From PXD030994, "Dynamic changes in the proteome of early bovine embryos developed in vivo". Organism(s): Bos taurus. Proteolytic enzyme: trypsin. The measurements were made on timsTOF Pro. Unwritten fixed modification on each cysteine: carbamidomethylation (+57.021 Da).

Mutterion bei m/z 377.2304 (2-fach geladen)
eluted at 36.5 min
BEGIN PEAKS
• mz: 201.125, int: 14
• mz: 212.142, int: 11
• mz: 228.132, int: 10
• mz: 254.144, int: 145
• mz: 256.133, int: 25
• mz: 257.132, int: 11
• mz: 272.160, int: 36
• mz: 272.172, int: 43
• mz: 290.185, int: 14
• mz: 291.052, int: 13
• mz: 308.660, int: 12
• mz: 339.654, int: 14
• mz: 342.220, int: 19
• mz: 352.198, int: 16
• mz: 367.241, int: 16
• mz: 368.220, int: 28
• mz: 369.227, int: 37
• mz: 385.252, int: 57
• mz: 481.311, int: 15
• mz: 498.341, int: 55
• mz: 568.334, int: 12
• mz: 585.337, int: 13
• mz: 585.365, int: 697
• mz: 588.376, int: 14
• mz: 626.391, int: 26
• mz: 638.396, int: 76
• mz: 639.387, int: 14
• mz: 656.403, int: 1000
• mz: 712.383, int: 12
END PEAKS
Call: PASILPR 99%
Calculated monoisotopic mass: 752.4545 Da
Error: -10.9 ppm
Explained intensity: 84%
Backbone bonds with an ion: 5 of 6
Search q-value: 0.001
Neutral mass: 752.446 Da
Peptide ends: one end was not made by the enzyme
Stretches of unproven order: P6-R7
Identified fragments:
272.17: y2
385.25: y3
498.34: y4
585.37: y5
656.40: y6
256.13: b3
367.24: y3-H2O
481.31: y4-NH3
568.33: y5-NH3
638.40: y6-H2O
639.39: y6-NH3
228.13: a3
272.16: int ASI